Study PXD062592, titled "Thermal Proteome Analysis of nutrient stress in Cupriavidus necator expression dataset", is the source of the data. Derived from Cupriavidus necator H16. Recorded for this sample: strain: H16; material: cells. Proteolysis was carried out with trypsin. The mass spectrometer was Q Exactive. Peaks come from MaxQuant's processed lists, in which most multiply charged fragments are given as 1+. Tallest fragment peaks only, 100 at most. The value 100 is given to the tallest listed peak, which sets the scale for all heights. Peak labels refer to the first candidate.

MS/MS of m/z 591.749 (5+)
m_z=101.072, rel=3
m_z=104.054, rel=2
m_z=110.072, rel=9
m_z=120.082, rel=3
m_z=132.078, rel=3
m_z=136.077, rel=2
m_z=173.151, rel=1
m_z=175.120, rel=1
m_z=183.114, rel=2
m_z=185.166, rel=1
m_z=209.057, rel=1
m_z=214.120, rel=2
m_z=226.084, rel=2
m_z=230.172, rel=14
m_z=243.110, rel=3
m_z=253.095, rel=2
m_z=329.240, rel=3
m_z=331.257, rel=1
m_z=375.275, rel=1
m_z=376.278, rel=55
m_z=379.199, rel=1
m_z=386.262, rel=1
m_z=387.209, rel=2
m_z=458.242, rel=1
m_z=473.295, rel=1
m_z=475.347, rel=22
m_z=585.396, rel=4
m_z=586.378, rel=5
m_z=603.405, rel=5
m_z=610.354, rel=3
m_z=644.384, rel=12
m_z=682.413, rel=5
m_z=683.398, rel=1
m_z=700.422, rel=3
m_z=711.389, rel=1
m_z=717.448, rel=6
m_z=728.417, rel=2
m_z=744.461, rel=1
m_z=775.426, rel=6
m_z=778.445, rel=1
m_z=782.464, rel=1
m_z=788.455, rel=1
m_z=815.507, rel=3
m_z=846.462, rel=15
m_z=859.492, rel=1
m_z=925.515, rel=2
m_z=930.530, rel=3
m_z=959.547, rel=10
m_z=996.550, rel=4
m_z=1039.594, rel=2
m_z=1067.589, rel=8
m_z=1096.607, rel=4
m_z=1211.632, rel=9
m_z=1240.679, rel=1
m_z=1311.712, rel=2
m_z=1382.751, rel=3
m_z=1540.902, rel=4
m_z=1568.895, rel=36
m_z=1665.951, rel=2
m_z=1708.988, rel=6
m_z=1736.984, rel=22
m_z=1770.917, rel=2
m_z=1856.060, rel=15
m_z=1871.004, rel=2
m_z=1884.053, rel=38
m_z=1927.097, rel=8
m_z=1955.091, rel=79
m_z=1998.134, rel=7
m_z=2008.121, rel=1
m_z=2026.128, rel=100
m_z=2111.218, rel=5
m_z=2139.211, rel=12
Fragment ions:
y1 +K(tmt) 376.28
y2 +V 475.35
y3 +Q 603.41
y4 +N 717.45
b1 +(tmt)-V 329.24
b4 +LSD 644.38
b5 +M 775.43
b6 +A 846.46
b7 +I 959.55
b8 +H 1096.61
b9 +D 1211.63
b10 +K(tmt) 1568.90
b11 +P 1665.95
b12 +A 1736.98
b13 +F 1884.05
b14 +A 1955.09
b15 +A 2026.13
b16 +I 2139.21
y3-H2O 585.40
y3-NH3 586.38
y4-NH3 700.42
b15-H2O 2008.12
a10 1540.90
a12 1708.99
a13 1856.06
a14 1927.10
a15 1998.13
a16 2111.22
internal VN 214.12
internal NQ 243.11
internal HD 253.10
internal PAFAA 458.24
internal DK(tmt) 473.30
internal HDK(tmt) 610.35
immonium Q 101.07
immonium M 104.05
immonium H 110.07
immonium F 120.08
whole tag 230.17
Rank 1: (tmt)-VLSDMAIHDK(tmt)PAFAAIVNQVK(tmt)
Probability correct: 0.99
Modified residues: a TMT 6/10/11-plex tag on the N-terminus, a TMT 6/10/11-plex tag on K10 and a TMT 6/10/11-plex tag on K21
Elemental formula: C126[13C]12H227N30[15N]3O35S
Intensity explained: 89%
Cleavages seen: 18 of 20
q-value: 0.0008
From protein: Large ribosomal subunit protein bL20 (rplT, Q0KBZ0)
Order taken from the database: L2-D4